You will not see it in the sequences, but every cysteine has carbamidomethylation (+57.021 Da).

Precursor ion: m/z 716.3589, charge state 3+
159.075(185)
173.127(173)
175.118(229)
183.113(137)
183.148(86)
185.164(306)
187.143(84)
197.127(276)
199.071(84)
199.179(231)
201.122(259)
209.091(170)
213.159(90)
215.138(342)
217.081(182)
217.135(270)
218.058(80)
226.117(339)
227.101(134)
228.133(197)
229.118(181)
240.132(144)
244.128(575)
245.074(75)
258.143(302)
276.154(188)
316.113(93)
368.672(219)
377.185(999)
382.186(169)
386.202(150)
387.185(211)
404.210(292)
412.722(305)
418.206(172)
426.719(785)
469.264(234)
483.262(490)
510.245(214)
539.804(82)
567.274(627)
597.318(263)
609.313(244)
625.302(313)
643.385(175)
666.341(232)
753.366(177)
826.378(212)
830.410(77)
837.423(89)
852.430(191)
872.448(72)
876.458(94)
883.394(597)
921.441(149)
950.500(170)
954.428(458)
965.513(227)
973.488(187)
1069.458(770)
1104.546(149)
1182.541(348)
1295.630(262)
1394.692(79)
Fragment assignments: 377.185 b6++, 426.719 b7++, 1069.458 y9, 567.274 y4, 883.394 y7, 244.128 b2, 483.262 b8++, 954.428 y8, 1182.541 y10, 226.117 b2-H2O, 625.302 b5, 185.164 int VL-CO, 258.143 y2-H2O, 404.210 y3, 597.318 b10++, 1295.630 y11, 201.122 int LD-CO, 609.313 int PFHQV, 666.341 y5, 965.513 b8, 368.672 b6-NH3++, 510.245 int PFHQ, 826.378 y6, 387.185 y3-NH3, 228.133 int QV, 852.430 b7, 276.154 y2, 229.118 int LD, 753.366 b6, 418.206 b7-NH3++, 382.186 int PFH, 386.202 y3-H2O, 227.101 b2-NH3, 213.159 int VL, 539.804 b9++, 218.058 int GC, 1394.692 y12, 830.410 y14++
Putative peptide: KDPFHQVLLDAGCVYQEK (0.99)
Modified residues: only the fixed ones
Monoisotopic mass: 2146.0517 Da
Mass error: +1.5 ppm
Share of listed intensity explained: 72%
Bonds covered: 14 of 17
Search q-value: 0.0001
Protein match: Sarcosine dehydrogenase, mitochondrial (TRIADDRAFT_53512, B3RPF1)
Protein positions: 548-565
Order not shown by the fragments: K1-D2, P3-F4, E17-K18

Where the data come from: The sample originates from Trichoplax sp. H2. Conditions of this sample: material: whole animals. The peptides come from proteins digested with trypsin. Tandem mass spectra were obtained on Q Exactive by means of HCD fragmentation.